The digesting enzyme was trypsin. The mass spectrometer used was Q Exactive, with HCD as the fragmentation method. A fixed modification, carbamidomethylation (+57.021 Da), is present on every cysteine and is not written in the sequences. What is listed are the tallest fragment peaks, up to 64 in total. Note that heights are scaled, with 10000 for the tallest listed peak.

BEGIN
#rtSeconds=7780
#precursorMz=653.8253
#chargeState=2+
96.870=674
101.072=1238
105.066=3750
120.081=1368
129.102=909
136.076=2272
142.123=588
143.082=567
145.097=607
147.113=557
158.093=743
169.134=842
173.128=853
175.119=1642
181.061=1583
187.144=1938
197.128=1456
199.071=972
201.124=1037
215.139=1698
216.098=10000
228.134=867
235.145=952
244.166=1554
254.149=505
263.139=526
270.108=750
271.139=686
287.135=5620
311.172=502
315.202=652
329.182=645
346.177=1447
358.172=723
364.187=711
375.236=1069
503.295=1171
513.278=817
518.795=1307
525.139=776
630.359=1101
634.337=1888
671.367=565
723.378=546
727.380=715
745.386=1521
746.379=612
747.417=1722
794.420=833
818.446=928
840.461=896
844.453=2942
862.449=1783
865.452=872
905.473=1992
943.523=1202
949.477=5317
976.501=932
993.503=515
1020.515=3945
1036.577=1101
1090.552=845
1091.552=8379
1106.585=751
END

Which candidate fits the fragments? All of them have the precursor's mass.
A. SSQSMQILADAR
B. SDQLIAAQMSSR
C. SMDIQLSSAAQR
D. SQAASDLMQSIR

D: SQAASDLMQSIR.

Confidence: confident, 99%
Identified fragments: 101.072 [immonium Q], 143.082 [int AA], 158.093 [y1-NH3], 173.128 [int SI-CO], 175.119 [y1], 199.071 [b2-NH3], 201.124 [int SI], 216.098 [b2], 270.108 [b3-NH3], 271.139 [int QAA], 287.135 [b3], 358.172 [b4], 375.236 [y3], 503.295 [y4], 634.337 [y5], 747.417 [y6], 862.449 [y7], 949.477 [y8], 1020.515 [y9], 1091.552 [y10]
Likely interfering peptide: LTNASFINEAPK/2 at m/z 652.85, with 147.113 [y1], 215.139 [b2], 244.166 [y2], 315.202 [y3], 329.182 [b3], 818.446 [y7], 905.473 [y8], 1090.552 [y10]